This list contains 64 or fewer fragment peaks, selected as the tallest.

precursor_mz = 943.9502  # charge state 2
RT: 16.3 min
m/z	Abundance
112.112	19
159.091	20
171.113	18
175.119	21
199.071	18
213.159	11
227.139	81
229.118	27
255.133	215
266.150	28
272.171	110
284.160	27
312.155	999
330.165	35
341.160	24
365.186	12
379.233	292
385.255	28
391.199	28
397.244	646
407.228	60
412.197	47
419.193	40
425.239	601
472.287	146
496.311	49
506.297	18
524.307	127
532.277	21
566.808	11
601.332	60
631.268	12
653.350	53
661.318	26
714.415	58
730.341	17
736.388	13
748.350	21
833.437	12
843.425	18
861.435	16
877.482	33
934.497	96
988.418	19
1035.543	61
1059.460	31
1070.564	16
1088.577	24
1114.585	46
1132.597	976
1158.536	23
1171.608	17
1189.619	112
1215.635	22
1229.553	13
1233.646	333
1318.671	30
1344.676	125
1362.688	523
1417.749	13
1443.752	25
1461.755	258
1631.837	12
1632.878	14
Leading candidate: FGLPGWAVASSFGNMMSK (probable)
Modifications: none; Elemental formula: C86H127N21O23S2; Theoretical neutral mass: 1885.8855 Da; Precursor error: +0.2 ppm; Measured neutral mass: 1885.886 Da; Order not fixed by the main ion series: F1-W6, S10-M15, M16-K18
Annotation:
159.091  immonium W
365.186  y3
988.418  y9
1059.460  y10
1158.536  y11
1229.553  y12

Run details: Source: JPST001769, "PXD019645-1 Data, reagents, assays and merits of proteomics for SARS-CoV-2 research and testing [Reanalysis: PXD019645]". The peptides come from proteins digested with trypsin. Instrument: Orbitrap Fusion Lumos.